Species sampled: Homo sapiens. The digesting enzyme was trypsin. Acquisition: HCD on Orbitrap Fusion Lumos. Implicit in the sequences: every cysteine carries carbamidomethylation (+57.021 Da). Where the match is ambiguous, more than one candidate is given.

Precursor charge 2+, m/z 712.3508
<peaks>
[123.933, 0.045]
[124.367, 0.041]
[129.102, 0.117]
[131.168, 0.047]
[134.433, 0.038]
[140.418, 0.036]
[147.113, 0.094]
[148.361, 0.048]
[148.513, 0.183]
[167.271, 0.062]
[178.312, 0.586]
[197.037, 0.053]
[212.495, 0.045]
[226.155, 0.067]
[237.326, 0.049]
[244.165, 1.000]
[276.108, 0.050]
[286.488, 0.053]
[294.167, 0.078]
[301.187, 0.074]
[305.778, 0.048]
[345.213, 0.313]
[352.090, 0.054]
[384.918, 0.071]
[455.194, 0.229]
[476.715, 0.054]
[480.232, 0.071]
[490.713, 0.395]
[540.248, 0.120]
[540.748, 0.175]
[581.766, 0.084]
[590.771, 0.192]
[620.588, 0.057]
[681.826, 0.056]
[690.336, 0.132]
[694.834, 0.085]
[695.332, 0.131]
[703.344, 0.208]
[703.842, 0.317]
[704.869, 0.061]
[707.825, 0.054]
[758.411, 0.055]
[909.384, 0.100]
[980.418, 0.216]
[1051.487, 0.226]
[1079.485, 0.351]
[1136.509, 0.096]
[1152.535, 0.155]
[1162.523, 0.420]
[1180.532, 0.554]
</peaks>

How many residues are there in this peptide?
A total of 13 residues.

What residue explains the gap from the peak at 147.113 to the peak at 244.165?
It works out to 97.052, which fits proline (P) (residue mass 97.053).

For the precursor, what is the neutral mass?
Taking the proton mass 1.00728 off the m/z and then multiplying by 2 gives 1422.687 Da.

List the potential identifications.
HRGEGENEAVTPK (99%)

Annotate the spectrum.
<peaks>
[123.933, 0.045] ?
[124.367, 0.041] ?
[129.102, 0.117] y1-H2O
[131.168, 0.047] ?
[134.433, 0.038] ?
[140.418, 0.036] ?
[147.113, 0.094] y1
[148.361, 0.048] ?
[148.513, 0.183] ?
[167.271, 0.062] ?
[178.312, 0.586] ?
[197.037, 0.053] ?
[212.495, 0.045] ?
[226.155, 0.067] y2-H2O
[237.326, 0.049] ?
[244.165, 1.000] y2
[276.108, 0.050] ?
[286.488, 0.053] ?
[294.167, 0.078] b2
[301.187, 0.074] ?
[305.778, 0.048] ?
[345.213, 0.313] y3
[352.090, 0.054] ?
[384.918, 0.071] ?
[455.194, 0.229] b8++
[476.715, 0.054] ?
[480.232, 0.071] b4
[490.713, 0.395] b9++
[540.248, 0.120] b10++
[540.748, 0.175] ?
[581.766, 0.084] b11-H2O++
[590.771, 0.192] b11++
[620.588, 0.057] ?
[681.826, 0.056] ?
[690.336, 0.132] ?
[694.834, 0.085] ?
[695.332, 0.131] ?
[703.344, 0.208] prec-H2O++
[703.842, 0.317] prec-NH3++
[704.869, 0.061] ?
[707.825, 0.054] ?
[758.411, 0.055] y7
[909.384, 0.100] b8
[980.418, 0.216] b9
[1051.487, 0.226] a10
[1079.485, 0.351] b10
[1136.509, 0.096] ?
[1152.535, 0.155] a11
[1162.523, 0.420] b11-H2O
[1180.532, 0.554] b11
</peaks>